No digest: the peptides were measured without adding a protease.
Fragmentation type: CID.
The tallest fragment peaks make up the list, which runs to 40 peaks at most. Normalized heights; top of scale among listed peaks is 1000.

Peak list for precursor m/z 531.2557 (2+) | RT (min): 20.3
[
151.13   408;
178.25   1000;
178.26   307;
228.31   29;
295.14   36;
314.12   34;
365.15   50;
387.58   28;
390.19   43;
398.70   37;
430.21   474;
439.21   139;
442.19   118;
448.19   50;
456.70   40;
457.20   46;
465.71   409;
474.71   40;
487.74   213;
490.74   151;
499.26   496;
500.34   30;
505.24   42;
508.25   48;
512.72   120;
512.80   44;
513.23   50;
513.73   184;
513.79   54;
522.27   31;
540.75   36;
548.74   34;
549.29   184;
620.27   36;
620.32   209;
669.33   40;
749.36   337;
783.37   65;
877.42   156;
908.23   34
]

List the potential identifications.
SPQEARNM[+15.9949]L (prob. 0.99)

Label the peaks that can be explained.
499.26 precursor-CH4SO++ | 430.21 y7-H2O++ | 465.71 b8++ | 749.36 y6 | 487.74 y8++ | 620.32 y5 | 549.29 y4 | 877.42 y7 | 439.21 y7++ | 442.19 b4 | 783.37 b7 | 513.23 b5 | 457.20 b8-NH3++ | 669.33 b6 | 456.70 b8-H2O++ | 295.14 b3-H2O

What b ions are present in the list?
b4, b5, b6, b7 and b8.

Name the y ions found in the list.
y4, y5, y6, y7 and y8.